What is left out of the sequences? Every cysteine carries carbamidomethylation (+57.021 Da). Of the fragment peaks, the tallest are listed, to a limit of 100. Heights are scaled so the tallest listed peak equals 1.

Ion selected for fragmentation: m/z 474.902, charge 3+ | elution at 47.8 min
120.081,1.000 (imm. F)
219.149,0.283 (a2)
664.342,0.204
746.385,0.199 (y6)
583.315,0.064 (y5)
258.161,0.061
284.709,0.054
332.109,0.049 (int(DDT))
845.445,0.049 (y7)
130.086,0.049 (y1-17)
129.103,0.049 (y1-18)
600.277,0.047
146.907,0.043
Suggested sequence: FVDDTVYHEAVK [fairly high]
Chemical formula: C65H95N15O21; Explained intensity: 81%; Cleavages seen: 3 of 11; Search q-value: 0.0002; Neutral mass: 1421.684 Da; Order not fixed by the main ion series: F1-T5, H8-K12

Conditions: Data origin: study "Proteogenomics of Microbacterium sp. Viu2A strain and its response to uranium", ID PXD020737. The origin of the sample is Microbacterium sp. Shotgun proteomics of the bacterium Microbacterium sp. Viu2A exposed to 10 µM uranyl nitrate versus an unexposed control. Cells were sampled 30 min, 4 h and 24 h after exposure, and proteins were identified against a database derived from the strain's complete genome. Sample details: strain: Viu2A. Digested with trypsin. The mass spectrometer was Q Exactive HF.